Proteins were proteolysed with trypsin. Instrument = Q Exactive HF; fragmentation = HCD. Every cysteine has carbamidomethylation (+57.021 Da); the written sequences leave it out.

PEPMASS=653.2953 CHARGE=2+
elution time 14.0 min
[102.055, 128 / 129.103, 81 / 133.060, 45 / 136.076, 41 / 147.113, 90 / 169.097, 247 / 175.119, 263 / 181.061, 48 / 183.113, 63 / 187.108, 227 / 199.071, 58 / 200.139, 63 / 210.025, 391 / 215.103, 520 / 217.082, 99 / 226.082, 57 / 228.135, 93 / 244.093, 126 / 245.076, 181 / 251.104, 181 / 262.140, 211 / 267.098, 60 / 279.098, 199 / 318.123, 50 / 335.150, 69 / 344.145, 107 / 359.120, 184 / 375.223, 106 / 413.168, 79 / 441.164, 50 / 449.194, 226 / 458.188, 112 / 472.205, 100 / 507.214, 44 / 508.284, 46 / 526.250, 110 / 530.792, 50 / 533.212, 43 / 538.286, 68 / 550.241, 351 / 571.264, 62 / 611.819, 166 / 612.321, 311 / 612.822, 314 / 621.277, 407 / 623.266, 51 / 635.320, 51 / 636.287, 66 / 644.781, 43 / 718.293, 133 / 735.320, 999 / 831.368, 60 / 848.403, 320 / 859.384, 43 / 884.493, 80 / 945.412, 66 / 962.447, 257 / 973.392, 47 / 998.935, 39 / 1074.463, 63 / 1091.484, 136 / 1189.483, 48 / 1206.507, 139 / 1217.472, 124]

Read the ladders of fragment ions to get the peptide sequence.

The neutral mass of the precursor (m/z 653.2953, 2+) is 1304.576 Da.

Series: y; read from: C-terminus; start: water plus a proton (19.018):
y1 175.119: +156.101 = R
y2 335.150: +160.031 = C(+57.02)
y3 449.194: +114.044 = N
y4 550.241: +101.047 = T
y5 621.277: +71.036 = A
y6 735.320: +114.043 = N
y7 848.403: +113.083 = L/I
y8 962.447: +114.044 = N
y9 1091.484: +129.037 = E
y10 1206.507: +115.023 = D
Difference between MH+ and the last y ion: 99.08 = V

Reading the b ions from the N-terminus, with a proton (1.007) as the start:
b2 215.103: +214.096 = a gap that may be D + V (this step gives no order)
b3 344.145: +129.042 = E
b4 458.188: +114.043 = N

VDENLNATNCR, calculated mass 1304.578 Da, is the peptide that was matched. The steps do not tell L from I, so the letters chosen there are not shown by the ladders.

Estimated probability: 99%
Peaks accounted for: 175.119: y(1); 335.150: y(2); 449.194: y(3); 550.241: y(4); 621.277: y(5); 735.320: y(6); 848.403: y(7); 962.447: y(8); 1091.484: y(9); 1206.507: y(10); 215.103: b(2); 344.145: b(3); 458.188: b(4); 318.123: y(2)-17; 533.212: y(4)-17; 718.293: y(6)-17; 945.412: y(8)-17; 1074.463: y(9)-17; 1189.483: y(10)-17; 441.164: b(4)-17; 187.108: a(2); 644.781: precursor-17^2; 200.139: internal NL-28; 217.082: internal DE-28; 226.082: internal EN-18; 228.135: internal NL; 244.093: internal EN; 245.076: internal DE; 359.120: internal DEN; 472.205: internal DENL; 102.055: immonium E